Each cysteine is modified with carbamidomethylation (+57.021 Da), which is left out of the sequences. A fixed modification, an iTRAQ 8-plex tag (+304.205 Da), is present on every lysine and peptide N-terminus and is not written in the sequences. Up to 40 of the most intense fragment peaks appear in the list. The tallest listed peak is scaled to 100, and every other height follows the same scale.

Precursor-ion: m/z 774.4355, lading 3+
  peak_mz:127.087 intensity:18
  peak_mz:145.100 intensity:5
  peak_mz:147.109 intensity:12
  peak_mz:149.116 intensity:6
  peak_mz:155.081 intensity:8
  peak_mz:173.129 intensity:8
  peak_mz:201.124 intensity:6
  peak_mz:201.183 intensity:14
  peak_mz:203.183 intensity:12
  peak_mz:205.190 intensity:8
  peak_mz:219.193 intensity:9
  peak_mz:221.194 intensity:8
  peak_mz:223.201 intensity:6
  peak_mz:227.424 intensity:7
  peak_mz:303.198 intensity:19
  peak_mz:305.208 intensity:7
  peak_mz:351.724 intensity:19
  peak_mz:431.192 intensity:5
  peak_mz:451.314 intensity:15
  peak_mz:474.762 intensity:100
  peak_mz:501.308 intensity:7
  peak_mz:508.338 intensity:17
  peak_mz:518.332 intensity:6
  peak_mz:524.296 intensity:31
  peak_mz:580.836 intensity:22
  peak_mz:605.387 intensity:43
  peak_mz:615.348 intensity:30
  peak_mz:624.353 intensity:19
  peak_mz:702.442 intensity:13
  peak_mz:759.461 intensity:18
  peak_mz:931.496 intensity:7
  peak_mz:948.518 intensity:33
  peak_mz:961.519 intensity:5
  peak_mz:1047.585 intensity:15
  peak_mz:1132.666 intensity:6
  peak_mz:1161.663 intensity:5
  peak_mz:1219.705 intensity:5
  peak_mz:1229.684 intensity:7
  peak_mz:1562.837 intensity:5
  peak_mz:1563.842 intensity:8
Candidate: GRPFADVLSLSDGPPGK [confident, 99%]
Mods: only the fixed ones; Chemical formula: C90[13C]14H169N27[15N]2O30; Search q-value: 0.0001; Precursor neutral mass: 2320.285 Da
Fragment ions:
ion	m/z
b6++	474.762
y3	605.387
b6	948.518
b7++	524.296
b9-H2O++	615.348
b8++	580.836
b9++	624.353
y4++	351.724
y3++	303.198
int GP-CO	127.087
y5	759.461
y2	508.338
y1	451.314
b7	1047.585
y4	702.442
b12 isotope	1563.842
int LS-CO	173.129
int GP	155.081
b9-H2O	1229.684
b6-NH3	931.496
b2-NH3	501.308
b2	518.332
int LS	201.124
b12	1562.837
int PFAD	431.192
y7	961.519

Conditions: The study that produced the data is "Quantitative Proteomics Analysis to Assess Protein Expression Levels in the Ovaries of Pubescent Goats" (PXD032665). This one is from Capra hircus. Sample conditions: strain: Anhui white goat; material: ovary; itraq mix: prepubertal and pubertal ovaries. The sample was digested using trypsin. These spectra were measured on Q Exactive HF.